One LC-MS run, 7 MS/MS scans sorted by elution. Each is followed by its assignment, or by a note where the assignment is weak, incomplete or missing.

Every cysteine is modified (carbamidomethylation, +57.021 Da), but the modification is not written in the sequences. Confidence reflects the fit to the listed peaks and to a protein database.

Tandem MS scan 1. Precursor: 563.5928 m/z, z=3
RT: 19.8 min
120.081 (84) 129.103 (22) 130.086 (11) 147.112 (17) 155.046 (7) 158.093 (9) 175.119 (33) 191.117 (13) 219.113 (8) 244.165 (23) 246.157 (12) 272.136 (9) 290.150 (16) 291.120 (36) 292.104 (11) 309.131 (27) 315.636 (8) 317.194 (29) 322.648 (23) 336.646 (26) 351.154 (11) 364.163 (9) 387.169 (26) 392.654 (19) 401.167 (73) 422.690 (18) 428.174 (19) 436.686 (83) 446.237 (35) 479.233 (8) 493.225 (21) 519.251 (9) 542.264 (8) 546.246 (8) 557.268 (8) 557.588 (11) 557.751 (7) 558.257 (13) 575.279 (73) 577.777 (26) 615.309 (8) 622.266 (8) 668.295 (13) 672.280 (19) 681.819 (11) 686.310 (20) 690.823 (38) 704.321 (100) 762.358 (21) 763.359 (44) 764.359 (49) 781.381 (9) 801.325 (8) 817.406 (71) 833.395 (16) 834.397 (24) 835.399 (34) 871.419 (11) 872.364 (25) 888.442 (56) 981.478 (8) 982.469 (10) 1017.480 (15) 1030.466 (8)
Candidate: none found

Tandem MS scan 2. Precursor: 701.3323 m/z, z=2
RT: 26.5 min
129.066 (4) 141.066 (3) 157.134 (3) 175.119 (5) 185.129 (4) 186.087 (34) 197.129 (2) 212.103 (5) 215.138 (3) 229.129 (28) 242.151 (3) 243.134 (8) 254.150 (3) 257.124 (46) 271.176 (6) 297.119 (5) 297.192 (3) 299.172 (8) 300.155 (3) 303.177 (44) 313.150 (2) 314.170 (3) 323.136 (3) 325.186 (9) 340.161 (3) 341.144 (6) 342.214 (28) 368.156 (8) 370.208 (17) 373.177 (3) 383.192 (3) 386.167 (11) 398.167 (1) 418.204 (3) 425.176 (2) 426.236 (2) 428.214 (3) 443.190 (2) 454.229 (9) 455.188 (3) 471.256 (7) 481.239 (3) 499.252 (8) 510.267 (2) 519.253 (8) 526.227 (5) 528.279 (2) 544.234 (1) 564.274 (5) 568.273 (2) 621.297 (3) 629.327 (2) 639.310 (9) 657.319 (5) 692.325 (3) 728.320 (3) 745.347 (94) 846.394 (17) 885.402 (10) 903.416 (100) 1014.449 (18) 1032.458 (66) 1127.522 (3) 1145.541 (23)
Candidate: not identified

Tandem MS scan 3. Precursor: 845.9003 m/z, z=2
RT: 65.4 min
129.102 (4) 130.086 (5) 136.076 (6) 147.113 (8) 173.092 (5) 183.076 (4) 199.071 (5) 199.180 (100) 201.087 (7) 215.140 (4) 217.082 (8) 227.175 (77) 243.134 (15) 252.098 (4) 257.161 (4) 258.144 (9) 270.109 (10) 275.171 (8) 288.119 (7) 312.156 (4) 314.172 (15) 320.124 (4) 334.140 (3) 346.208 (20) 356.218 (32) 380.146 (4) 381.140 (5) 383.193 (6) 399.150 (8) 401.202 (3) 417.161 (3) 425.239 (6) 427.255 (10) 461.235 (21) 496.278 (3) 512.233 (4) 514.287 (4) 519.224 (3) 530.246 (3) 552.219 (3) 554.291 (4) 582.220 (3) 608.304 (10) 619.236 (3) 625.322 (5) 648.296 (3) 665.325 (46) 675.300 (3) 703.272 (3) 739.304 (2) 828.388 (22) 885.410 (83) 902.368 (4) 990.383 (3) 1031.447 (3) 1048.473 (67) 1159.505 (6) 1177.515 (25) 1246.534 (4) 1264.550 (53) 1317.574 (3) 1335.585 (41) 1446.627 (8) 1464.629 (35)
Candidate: none found

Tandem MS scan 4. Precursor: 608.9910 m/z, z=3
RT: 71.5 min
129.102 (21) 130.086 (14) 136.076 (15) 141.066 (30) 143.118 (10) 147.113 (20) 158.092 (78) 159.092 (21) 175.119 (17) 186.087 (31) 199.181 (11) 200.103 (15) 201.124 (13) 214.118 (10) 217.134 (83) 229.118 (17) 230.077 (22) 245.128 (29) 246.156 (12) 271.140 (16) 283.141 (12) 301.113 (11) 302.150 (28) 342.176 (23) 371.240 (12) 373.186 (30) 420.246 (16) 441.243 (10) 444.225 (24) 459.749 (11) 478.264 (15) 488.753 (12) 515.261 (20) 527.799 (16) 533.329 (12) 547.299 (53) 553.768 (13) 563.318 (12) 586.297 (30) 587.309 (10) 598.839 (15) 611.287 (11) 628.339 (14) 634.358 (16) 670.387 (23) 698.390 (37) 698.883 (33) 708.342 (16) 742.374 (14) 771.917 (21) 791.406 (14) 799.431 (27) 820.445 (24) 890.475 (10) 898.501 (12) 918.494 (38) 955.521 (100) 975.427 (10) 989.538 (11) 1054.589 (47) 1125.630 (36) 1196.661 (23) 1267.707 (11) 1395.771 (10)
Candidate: AAGAVVTGATVNGAGAFSFR as its M+1 isotope [outside chance] / TMRIAKGEEKPAPGDPK [outside chance]
Different peptides fit this precursor.
Identified fragments for the leading candidate: y1-17 (158.092), y1 (175.119), b3 (200.103), b4 (271.140), a9 (670.387), b9 (698.390), b10 (799.431), b11 (898.501)

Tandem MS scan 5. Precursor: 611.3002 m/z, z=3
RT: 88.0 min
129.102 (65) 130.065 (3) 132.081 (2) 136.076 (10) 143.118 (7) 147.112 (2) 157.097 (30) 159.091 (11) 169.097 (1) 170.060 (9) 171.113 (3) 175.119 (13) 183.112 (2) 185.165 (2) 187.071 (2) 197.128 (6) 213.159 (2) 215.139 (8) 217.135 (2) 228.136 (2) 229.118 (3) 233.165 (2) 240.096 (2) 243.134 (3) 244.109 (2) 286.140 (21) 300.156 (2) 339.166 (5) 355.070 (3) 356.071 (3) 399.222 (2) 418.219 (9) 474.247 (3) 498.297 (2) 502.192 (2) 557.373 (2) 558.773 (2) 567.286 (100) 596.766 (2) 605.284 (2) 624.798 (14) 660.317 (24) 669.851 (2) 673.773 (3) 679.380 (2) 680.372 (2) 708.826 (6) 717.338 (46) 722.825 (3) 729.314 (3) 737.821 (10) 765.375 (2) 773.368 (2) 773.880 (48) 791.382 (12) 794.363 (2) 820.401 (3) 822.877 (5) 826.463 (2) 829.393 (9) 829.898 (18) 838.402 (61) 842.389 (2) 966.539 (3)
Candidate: no peptide assigned

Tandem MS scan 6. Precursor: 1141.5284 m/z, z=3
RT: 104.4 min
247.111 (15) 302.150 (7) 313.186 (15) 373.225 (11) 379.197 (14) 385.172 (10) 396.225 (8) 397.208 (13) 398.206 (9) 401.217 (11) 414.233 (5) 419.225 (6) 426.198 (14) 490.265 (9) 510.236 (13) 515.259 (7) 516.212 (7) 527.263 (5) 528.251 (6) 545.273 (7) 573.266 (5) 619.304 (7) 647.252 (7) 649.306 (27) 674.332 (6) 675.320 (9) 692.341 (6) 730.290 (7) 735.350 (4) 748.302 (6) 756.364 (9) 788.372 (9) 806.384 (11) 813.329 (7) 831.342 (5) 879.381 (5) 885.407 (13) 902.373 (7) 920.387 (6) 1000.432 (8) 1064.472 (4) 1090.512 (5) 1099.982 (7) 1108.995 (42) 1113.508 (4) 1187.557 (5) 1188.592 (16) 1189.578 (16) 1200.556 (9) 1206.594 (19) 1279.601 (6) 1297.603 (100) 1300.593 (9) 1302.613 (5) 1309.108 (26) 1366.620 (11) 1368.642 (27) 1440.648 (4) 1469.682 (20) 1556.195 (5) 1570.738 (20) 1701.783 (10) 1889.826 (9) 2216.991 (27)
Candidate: QALTMFNPFGVPTEGMMTTAPTLDEQEN(-17.03)GGVR [outside chance] / QALTMFNPFGVPTEGMMTTAPTLDEQ(-17.03)ENGGVR [outside chance]
The site of the modification is ambiguous.
Identified fragments for the leading candidate: internal PFG (302.150), b3 (313.186), internal PTEG (385.172), b4-18 (396.225), b4-17 (397.208), internal PFGV (401.217), b4 (414.233), internal PTEGM (516.212), b5-18 (527.263), b5-17 (528.251), b5 (545.273), internal PTEGMM (647.252), y12^2 (649.306), b6-18 (674.332), b6-17 (675.320), b6 (692.341), y14^2 (735.350), b7-18 (788.372), b7 (806.384), b10-17 (1090.512), y21-18^2 (1099.982), y21^2 (1108.995), b11-18 (1188.592), b11-17 (1189.578), y11 (1200.556), b11 (1206.594), y12-18 (1279.601), y12 (1297.603), y25-17^2 (1300.593), y25^2 (1309.108), y13 (1368.642), y14 (1469.682), y15 (1570.738), y16 (1701.783), y18 (1889.826), y21 (2216.991)

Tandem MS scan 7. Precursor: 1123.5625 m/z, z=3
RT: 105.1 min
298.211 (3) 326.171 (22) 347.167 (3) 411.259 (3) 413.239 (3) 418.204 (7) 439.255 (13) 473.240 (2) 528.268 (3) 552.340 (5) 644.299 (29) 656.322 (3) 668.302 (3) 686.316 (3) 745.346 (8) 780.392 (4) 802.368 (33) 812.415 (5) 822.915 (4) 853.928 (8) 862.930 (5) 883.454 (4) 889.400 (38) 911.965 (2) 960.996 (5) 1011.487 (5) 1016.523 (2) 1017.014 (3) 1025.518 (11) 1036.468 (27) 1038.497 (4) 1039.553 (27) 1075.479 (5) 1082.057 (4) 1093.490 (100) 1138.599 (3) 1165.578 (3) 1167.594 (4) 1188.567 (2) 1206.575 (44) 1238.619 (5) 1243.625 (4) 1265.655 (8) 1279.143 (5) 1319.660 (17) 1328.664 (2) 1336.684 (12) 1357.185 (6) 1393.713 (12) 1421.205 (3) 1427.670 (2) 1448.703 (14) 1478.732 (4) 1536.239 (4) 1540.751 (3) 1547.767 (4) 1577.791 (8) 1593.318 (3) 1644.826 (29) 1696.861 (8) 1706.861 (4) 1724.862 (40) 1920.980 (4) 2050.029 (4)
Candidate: no peptide assigned

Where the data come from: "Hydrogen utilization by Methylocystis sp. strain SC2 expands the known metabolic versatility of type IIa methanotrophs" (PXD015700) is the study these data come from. The origin of the sample is Methylocystis hydrogenophila. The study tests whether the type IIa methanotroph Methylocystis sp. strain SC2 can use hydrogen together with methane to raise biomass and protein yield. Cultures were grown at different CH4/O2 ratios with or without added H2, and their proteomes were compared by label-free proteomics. The digestion used trypsin. The instrument in this experiment was Q Exactive.